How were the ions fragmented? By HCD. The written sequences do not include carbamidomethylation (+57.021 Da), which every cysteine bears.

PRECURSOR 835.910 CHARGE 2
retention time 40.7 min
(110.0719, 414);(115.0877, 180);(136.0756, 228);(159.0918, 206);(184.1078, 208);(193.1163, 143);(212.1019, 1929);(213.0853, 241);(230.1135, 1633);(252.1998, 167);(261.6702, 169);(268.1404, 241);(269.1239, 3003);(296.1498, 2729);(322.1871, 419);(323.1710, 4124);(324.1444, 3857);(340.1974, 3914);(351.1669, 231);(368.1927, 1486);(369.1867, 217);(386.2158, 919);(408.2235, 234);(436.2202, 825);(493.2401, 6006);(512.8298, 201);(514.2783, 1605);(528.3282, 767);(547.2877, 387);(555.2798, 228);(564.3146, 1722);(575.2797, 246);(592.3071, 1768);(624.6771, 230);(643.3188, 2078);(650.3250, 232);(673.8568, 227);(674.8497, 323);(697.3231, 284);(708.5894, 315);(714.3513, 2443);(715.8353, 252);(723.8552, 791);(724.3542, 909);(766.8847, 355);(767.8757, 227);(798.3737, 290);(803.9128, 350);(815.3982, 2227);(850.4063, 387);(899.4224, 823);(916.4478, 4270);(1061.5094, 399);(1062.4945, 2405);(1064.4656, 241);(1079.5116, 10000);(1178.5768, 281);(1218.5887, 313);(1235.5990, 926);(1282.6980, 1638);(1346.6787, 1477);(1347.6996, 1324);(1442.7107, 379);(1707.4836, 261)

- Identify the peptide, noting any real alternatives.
  (pyro)-QLPNGVYTTAEQRPN
Match probability: 0.99

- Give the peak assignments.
  136.0756 = imm(Y), 212.1019 = y2-H2O, 213.0853 = y2-NH3, 230.1135 = y2, 269.1239 = int. PNG, 368.1927 = int. PNGV, 369.1867 = y3-NH3, 386.2158 = y3, 408.2235 = a4, 436.2202 = b4, 493.2401 = b5, 514.2783 = y4, 564.3146 = a6, 575.2797 = b6-NH3, 592.3071 = b6, 643.3188 = y5, 697.3231 = y6-NH3, 714.3513 = y6, 723.8552 = y13++, 724.3542 = y13++ 13C, 798.3737 = y7-NH3, 815.3982 = y7, 899.4224 = y8-NH3, 916.4478 = y8, 1061.5094 = y9-H2O, 1062.4945 = y9-NH3, 1079.5116 = y9, 1178.5768 = y10, 1218.5887 = y11-NH3, 1235.5990 = y11